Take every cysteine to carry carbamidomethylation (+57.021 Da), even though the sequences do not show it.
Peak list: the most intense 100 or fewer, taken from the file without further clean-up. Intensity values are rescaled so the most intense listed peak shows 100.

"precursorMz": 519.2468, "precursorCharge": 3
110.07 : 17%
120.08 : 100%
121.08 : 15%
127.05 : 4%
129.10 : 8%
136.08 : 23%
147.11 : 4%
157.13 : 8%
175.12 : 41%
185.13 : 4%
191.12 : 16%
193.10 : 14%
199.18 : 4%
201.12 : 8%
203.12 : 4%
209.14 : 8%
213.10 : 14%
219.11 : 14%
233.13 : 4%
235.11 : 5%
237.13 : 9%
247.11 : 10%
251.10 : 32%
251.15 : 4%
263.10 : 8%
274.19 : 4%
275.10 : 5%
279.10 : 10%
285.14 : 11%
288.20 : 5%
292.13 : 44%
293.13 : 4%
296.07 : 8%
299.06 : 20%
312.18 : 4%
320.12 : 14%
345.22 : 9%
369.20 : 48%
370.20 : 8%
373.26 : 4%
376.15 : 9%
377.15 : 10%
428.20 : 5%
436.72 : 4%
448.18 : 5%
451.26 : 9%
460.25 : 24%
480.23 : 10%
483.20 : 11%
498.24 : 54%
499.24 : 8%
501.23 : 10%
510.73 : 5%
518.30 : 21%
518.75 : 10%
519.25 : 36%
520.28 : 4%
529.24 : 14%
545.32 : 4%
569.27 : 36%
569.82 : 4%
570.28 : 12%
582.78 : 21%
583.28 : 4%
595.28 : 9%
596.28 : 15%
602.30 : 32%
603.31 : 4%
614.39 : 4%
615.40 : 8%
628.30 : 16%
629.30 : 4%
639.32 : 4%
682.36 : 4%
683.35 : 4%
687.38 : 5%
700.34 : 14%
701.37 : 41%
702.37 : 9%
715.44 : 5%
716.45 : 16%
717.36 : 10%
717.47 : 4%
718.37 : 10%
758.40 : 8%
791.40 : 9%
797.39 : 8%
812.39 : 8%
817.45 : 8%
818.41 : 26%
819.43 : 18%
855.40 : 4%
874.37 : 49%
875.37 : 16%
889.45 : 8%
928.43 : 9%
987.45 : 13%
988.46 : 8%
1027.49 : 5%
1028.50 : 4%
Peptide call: none found

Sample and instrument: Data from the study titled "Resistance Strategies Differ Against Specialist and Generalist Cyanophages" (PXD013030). Proteolysis was carried out with trypsin. Spectra were acquired by HCD fragmentation; the instrument was Q Exactive.